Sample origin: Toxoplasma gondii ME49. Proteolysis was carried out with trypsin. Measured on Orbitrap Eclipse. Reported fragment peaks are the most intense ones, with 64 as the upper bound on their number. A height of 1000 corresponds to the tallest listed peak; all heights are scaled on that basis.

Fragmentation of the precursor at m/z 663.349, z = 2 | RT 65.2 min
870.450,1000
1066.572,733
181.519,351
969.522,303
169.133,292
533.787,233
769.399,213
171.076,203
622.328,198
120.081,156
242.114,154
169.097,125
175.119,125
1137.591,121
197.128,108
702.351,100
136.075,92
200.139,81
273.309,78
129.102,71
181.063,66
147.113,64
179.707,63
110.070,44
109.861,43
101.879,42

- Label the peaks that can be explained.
  120.08 [immonium F] | 169.10 [internal AP] | 169.13 [internal PV-CO] | 171.08 [b2-H2O] | 175.12 [y1] | 197.13 [internal PV] | 242.11 [b3-H2O] | 533.79 [y9^2+] | 622.33 [y5] | 769.40 [y6] | 870.45 [y7] | 969.52 [y8] | 1066.57 [y9] | 1137.59 [y10]

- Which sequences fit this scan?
  1. TSAPVTFFQATR - 99%

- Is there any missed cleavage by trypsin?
  No.

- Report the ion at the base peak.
  Peak at m/z 870.450, assigned y7: the last 7 residues (TFFQATR), charge 1+.